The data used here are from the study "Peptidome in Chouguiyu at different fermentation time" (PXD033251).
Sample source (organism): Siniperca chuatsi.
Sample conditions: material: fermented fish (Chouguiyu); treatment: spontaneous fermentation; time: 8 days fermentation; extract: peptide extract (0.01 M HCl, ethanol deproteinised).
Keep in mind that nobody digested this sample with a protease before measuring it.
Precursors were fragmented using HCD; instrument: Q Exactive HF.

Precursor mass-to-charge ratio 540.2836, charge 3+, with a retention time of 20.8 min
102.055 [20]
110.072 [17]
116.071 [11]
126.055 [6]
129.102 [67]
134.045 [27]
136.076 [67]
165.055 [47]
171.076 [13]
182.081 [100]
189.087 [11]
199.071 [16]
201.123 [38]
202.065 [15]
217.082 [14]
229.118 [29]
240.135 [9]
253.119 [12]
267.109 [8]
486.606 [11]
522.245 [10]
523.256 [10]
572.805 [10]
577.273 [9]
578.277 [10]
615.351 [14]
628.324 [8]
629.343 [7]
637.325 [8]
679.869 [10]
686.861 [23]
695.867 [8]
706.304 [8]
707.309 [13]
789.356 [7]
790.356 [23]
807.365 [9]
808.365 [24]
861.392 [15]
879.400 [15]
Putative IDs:
#1 VEMEKKLEKGEAID (0.60)
Observed mass: 1617.829 Da
Labelled peaks:
| m/z | ion |
|---|---|
| 134.05 | y1+ +D |
| 695.87 | y12++ |
| 229.12 | b2+ +VE |
| 686.86 | b12++ |
| 201.12 | a2+ |
| 102.06 | imm(E) |